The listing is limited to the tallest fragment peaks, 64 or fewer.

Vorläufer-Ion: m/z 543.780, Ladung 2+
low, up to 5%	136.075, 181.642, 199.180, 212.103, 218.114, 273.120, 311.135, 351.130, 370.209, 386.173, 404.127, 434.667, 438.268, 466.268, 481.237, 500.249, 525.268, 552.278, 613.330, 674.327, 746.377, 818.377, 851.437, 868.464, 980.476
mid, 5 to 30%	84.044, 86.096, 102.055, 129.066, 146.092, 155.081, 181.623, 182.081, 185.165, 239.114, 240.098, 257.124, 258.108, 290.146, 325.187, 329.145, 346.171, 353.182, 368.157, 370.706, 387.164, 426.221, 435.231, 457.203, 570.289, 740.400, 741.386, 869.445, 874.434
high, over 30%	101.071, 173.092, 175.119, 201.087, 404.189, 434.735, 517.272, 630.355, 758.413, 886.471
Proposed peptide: AEQQLINDR
Reliability: 0.99
Could also be: nothing close
Modified residues: none
Formula: C44H75N15O17
Matched intensity: 84%
Cleavages seen: 7 of 8
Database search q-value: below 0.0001
Ion assignments: 517.27 (y_4), 630.36 (y_5), 758.41 (y_6), 404.19 (y_3), 434.74 (y_7-H2O++), 173.09 (a_2), 201.09 (b_2), 886.47 (y_7), 101.07 (Imm-Q), 175.12 (y_1), 869.45 (y_7-NH3), 240.10 (EQ-H2O internal), 84.04 (Imm-E-H2O), 86.10 (Imm-L/I), 741.39 (y_6-NH3), 329.15 (b_3), 257.12 (QQ internal), 102.06 (Imm-E), 457.20 (b_4), 290.15 (y_2), 387.16 (y_3-NH3), 570.29 (b_5), 740.40 (y_6-H2O), 258.11 (EQ internal), 435.23 (y_7-NH3++), 370.71 (y_6-H2O++), 500.25 (y_4-NH3), 868.46 (y_7-H2O), 370.21 (QQL internal), 613.33 (y_5-NH3), 273.12 (y_2-NH3), 311.14 (b_3-H2O), 552.28 (b_5-H2O)

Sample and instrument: This sample is of Arabidopsis thaliana origin. Sample details: genotype: DCS1 overexpression (YFP tag); treatment: immunoprecipitation bait DCS1 (YFP tag). The proteins had been digested by trypsin. The peptide ions were fragmented by HCD; the mass spectrometer was Orbitrap Fusion.